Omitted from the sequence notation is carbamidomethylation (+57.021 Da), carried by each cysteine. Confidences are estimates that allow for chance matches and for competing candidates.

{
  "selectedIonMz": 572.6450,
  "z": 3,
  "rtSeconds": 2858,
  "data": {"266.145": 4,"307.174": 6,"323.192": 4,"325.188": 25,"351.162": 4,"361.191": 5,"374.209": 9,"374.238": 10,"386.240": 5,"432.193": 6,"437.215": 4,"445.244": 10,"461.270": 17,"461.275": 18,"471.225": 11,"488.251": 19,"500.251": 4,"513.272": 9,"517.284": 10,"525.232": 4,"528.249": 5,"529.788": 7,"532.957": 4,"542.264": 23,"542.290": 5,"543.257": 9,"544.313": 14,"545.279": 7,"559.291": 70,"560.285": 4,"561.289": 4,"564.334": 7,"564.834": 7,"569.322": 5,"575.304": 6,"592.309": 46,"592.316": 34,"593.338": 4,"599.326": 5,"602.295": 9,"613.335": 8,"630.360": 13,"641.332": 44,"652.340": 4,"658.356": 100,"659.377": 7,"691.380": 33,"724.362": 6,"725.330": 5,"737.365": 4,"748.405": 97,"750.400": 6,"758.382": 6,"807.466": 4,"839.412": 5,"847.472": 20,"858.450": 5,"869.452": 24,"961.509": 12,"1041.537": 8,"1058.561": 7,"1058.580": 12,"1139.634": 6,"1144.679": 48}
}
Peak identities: 307.17 b3-H2O | 325.19 b3 | 374.21 internal PIY | 374.24 y4 | 445.24 internal PIYA | 461.27 y5 | 471.23 b4-NH3 | 488.25 b4 | 529.79 y11(2+) | 542.26 b5-NH3 | 544.31 internal PIYAV | 559.29 b5 | 592.31 y6 | 630.36 a6 | 641.33 b6-NH3 | 658.36 b6 | 691.38 y7 | 748.41 y8 | 847.47 y9 | 869.45 b8 | 961.51 y10 | 1041.54 y11-NH3 | 1058.56 y11 | 1139.63 y12-H2O
Top candidate: NPIYAVPNVGVMSGIGK
Posterior probability: 99%
Close rivals: none in contention
Mods: none | Explained intensity: 67% | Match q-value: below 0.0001 | Protein match: Type IX secretion system protein PorV domain-containing protein (D1631_08170, A0A3M7LDE2) | Stretches of unproven order: N1-I3, G14-K17

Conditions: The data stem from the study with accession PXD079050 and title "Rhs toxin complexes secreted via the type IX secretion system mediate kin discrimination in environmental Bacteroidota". Sample source (organism): Chryseobacterium nematophagum. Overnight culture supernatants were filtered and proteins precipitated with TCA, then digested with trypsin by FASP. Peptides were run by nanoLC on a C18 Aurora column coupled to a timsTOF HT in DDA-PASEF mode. The digesting enzyme was trypsin. Instrument: timsTOF HT.